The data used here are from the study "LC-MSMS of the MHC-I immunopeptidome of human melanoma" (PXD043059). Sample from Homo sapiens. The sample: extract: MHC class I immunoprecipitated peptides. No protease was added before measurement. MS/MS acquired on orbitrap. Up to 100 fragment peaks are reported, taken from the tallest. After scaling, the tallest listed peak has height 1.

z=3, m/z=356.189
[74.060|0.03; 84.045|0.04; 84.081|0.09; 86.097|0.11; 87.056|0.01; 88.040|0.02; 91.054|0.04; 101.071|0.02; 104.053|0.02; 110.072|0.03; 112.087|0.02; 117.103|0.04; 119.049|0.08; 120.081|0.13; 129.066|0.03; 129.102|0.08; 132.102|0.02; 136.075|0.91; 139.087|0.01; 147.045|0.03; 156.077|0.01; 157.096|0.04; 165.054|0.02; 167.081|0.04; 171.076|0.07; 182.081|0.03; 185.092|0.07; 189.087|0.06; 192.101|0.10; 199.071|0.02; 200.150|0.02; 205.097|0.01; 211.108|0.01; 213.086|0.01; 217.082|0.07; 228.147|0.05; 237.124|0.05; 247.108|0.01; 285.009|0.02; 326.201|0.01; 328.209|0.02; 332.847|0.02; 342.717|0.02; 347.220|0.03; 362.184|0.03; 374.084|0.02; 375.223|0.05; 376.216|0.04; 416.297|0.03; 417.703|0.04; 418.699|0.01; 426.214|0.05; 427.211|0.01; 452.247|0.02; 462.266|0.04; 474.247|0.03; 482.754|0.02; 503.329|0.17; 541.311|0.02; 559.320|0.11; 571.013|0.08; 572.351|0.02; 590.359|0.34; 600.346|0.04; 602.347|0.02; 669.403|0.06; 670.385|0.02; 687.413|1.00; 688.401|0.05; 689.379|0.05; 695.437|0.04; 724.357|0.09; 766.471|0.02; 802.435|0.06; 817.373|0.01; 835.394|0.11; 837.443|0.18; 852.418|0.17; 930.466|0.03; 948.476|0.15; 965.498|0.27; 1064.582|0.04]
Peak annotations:
m/z 74.060: y1 2+
m/z 416.297: y3
m/z 503.329: y4
m/z 590.359: y5
m/z 687.413: y6
m/z 802.435: y7
m/z 452.247: y8 2+
m/z 129.102: y1-H2O
m/z 572.351: y5-H2O
m/z 669.403: y6-H2O
m/z 670.385: y6-NH3
m/z 247.108: b2-H2O
m/z 237.124: a2
m/z 157.096: PS-CO internal
m/z 167.081: PS-H2O internal
m/z 185.092: PS internal
m/z 189.087: TD-CO internal
m/z 199.071: TD-H2O internal
m/z 213.086: DP internal
m/z 217.082: TD internal
m/z 541.311: PSSLR internal
m/z 84.081: immonium K-NH3
m/z 86.097: immonium L/I
m/z 88.040: immonium D
m/z 112.087: immonium R-NH3
m/z 136.075: immonium Y
First choice: YTDPSSLRK [99%]
Modified residues: none | Formula: C46H75N13O16 | Calculated monoisotopic mass: 1065.5455 Da | Cleavages seen: 7 of 8 | Precursor neutral mass: 1065.545 Da